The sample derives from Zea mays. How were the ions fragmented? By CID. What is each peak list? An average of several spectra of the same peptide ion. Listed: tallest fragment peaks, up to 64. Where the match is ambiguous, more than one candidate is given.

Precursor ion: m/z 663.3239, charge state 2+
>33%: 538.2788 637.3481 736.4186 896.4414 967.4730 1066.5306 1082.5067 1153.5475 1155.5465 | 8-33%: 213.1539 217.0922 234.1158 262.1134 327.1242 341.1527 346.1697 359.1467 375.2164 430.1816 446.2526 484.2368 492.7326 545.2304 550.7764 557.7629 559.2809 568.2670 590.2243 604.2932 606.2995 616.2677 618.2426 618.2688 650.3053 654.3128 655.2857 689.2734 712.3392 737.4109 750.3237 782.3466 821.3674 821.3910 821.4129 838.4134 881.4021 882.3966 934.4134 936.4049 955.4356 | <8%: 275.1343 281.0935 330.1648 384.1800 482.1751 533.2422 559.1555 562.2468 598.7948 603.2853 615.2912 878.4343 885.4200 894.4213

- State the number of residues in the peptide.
  Its length is 12 residues.

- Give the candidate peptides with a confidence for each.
  - TAADAC[Carbamidomethyl]VVYDLK (almost certain, 99%)

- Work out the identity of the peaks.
  967.4730: y8
1153.5475: y10
896.4414: y7
1082.5067: y9
736.4186: y6
538.2788: y4
637.3481: y5
359.1467: b4
430.1816: b5
689.2734: b7
484.2368: y8++
737.4109: y6 M+1
590.2243: b6
341.1527: b4-H2O
604.2932: y11-NH3++
568.2670: y10-H2O++
654.3128: parent-H2O++
375.2164: y3
533.2422: y9-NH3++
878.4343: y7-H2O